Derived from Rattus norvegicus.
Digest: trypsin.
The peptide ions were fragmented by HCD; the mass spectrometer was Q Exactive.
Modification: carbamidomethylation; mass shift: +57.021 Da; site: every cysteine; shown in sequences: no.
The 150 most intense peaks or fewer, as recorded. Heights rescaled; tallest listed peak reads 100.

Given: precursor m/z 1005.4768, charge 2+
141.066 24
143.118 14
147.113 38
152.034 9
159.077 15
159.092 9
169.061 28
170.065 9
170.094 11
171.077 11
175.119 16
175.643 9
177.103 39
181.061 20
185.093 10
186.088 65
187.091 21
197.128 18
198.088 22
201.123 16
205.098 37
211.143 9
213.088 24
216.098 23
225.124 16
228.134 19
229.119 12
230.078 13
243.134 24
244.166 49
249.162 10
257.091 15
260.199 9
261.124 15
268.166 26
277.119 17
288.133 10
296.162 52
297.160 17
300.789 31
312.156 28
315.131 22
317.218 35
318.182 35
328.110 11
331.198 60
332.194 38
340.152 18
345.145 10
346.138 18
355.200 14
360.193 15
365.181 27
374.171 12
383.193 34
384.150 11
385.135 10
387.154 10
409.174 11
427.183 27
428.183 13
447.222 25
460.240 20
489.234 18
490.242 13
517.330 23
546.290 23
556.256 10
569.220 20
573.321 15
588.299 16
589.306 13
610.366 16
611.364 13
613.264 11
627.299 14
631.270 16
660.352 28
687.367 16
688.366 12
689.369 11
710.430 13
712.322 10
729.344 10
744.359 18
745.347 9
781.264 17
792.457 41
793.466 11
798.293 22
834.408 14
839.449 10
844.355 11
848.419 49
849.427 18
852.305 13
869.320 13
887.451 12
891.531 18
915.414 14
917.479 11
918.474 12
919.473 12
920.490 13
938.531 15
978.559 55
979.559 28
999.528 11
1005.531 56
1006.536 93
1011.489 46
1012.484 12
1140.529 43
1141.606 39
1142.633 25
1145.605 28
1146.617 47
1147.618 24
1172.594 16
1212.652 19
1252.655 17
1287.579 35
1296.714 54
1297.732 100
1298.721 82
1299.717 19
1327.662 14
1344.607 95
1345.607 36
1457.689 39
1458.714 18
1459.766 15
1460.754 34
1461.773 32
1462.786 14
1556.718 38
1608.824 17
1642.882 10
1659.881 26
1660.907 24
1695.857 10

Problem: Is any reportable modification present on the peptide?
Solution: Yes. Reportable: cyclisation to pyroglutamate on the N-terminus.

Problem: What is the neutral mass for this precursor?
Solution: Multiplying (m/z − 1.00728) by 2 gives a neutral mass of 2008.939 Da.

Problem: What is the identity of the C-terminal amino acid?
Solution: K, lysine.

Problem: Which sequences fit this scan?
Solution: [Gln->pyro-Glu]-QDLNDNDAYSVFQSIGLK
Confidence in the match: high

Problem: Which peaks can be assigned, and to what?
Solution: 978.56 (y9); 792.46 (y7); 1141.61 (y10); 147.11 (y1); 317.22 (y3); 979.56 (y9+i); 312.16 (a3); 517.33 (y5); 798.29 (b7); 569.22 (b5); 1212.65 (y11); 891.53 (y8); 340.15 (b3); 781.26 (b7-NH3); 1327.66 (y12); 869.32 (b8); 852.31 (b8-NH3); 793.47 (y7+i); 260.20 (y2)

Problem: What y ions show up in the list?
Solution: y1, y2, y3, y5, y7, y8, y9, y10, y11 and y12.

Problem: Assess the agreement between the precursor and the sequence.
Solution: The calculated value is m/z 1005.4762, and the resulting error is +0.6 ppm.

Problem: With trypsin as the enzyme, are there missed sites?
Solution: Count: 0.